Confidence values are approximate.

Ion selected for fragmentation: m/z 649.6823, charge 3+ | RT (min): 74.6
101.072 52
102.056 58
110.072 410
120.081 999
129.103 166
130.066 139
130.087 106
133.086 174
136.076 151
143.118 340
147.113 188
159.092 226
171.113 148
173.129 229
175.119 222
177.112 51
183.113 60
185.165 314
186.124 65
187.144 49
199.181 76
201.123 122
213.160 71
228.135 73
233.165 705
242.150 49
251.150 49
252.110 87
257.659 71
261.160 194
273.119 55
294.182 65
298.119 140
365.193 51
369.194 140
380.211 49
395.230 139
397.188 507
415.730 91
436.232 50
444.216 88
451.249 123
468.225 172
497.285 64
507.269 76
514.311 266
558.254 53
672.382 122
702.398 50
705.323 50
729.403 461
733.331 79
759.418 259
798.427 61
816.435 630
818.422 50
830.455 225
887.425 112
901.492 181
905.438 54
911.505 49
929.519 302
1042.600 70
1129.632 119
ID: FLGDSANLSILSGGTPK[GG]R
Confidence in the match: 99%
Molecular formula: C84H139N25O28; Calculated mass: 1946.0221 Da; Precursor error: +1.5 ppm; Matched intensity: 52%; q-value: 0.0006
Peaks accounted for:
101.072 52 ?
102.056 58 ?
110.072 410 ?
120.081 999 imm(F)
129.103 166 ?
130.066 139 ?
130.087 106 ?
133.086 174 ?
136.076 151 ?
143.118 340 int. LG-CO
147.113 188 ?
159.092 226 ?
171.113 148 int. LG
173.129 229 int. LS-CO
175.119 222 y1
177.112 51 ?
183.113 60 int. LS-H2O
185.165 314 ?
186.124 65 ?
187.144 49 ?
199.181 76 ?
201.123 122 int. LS
213.160 71 ?
228.135 73 int. NL
233.165 705 a2
242.150 49 ?
251.150 49 ?
252.110 87 ?
257.659 71 y3++
261.160 194 b2
273.119 55 int. SAN
294.182 65 ?
298.119 140 ?
365.193 51 ?
369.194 140 ?
380.211 49 ?
395.230 139 ?
397.188 507 ?
415.730 91 ?
436.232 50 ?
444.216 88 ?
451.249 123 ?
468.225 172 ?
497.285 64 y3-NH3
507.269 76 ?
514.311 266 y3
558.254 53 ?
672.382 122 y5
702.398 50 ?
705.323 50 b7
729.403 461 y6
733.331 79 ?
759.418 259 ?
798.427 61 y7-H2O
816.435 630 y7
818.422 50 ?
830.455 225 ?
887.425 112 b9-H2O
901.492 181 ?
905.438 54 b9
911.505 49 y8-H2O
929.519 302 y8
1042.600 70 y9
1129.632 119 y10

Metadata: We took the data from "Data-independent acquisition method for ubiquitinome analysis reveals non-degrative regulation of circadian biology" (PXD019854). Sampled organism(s): Homo sapiens. The sample: strain: U2OS; material: cells; treatment: MG132 (proteasome inhibitor); dose: 10 µM; time: 4 h; medium: DMEM with 10% fetal bovine serum; extract: diGly (K-ε-GG) antibody enrichment; fraction: pool P1. The protease used was trypsin. Fragmentation: HCD; instrument: Q Exactive.